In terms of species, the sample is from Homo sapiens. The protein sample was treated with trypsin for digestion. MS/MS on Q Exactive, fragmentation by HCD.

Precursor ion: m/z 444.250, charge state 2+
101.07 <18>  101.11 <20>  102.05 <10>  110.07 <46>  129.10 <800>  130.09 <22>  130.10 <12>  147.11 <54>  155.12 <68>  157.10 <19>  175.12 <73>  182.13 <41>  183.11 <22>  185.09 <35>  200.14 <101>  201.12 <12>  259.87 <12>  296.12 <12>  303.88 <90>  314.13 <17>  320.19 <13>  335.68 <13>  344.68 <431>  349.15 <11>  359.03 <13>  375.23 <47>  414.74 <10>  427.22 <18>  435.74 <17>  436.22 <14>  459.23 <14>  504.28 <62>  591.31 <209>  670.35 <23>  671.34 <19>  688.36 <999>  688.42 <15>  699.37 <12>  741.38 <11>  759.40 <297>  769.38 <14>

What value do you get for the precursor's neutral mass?
(m/z − 1.00728) × 2 = 886.485 Da.

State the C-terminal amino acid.
Arginine, R.

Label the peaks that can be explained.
{"175.12": "y1", "375.23": "y3", "504.28": "y4", "591.31": "y5", "688.36": "y6", "344.68": "y6++", "759.40": "y7", "200.14": "b2", "670.35": "y6-H2O", "671.34": "y6-NH3", "335.68": "y6-H2O++", "741.38": "y7-H2O", "182.13": "b2-H2O", "183.11": "b2-NH3", "101.11": "a1", "435.74": "precursor-NH3++", "157.10": "internal PS-CO", "185.09": "internal PS", "201.12": "internal IS", "296.12": "internal PSE-H2O", "314.13": "internal PSE", "427.22": "internal PSEI", "102.05": "immonium E"}

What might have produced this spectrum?
  KAPSEISR	near certain

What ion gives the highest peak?
The signal at m/z 688.36 corresponds to y6, namely the last 6 residues (PSEISR), charge 1+.